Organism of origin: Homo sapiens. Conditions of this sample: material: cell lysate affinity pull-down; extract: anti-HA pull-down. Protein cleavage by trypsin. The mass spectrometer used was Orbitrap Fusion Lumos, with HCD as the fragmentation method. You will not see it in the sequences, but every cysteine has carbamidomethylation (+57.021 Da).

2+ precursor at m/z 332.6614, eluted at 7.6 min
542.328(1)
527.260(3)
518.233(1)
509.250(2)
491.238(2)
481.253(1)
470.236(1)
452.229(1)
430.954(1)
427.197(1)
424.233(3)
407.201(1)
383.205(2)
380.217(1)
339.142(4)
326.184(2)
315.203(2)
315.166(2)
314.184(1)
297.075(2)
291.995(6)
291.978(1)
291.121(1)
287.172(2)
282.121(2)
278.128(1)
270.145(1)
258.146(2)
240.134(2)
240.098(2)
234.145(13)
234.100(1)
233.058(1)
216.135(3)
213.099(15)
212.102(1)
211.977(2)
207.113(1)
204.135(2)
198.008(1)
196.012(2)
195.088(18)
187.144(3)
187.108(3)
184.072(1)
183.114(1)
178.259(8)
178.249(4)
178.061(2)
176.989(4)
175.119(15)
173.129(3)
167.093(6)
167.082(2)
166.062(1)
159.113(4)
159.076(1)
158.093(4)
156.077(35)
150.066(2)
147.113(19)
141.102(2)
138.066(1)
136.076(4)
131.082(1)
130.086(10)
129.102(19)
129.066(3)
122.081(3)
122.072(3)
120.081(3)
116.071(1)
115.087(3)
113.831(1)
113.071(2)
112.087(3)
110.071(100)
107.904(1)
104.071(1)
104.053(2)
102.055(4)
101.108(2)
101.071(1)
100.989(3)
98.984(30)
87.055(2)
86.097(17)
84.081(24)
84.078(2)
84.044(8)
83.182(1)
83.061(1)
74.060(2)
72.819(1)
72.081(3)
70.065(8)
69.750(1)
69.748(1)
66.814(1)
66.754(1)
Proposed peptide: HGSGLGH
P(correct): 98%
PTMs: none
Elemental formula: C27H41N11O9
Monoisotopic mass: 663.3089 Da
Mass error: -0.9 ppm
Backbone bonds with an ion: 6 of 6
Source protein: Hornerin (HRNR, Q86YZ3)
Explained peaks: imm(L/I) = 86.097 | imm(H) = 110.071 | y1-H2O = 138.066 | y1 = 156.077 | a2 = 167.093 | b2 = 195.088 | y2 = 213.099 | int(SGL-H2O) = 240.134 | int(SGL) = 258.146 | b3 = 282.121 | int(GSGL) = 315.166 | y3 = 326.184 | b4 = 339.142 | y4 = 383.205 | a5 = 424.233 | b5 = 452.229 | y5 = 470.236 | a6 = 481.253 | b6-H2O = 491.238 | b6 = 509.250 | y6 = 527.260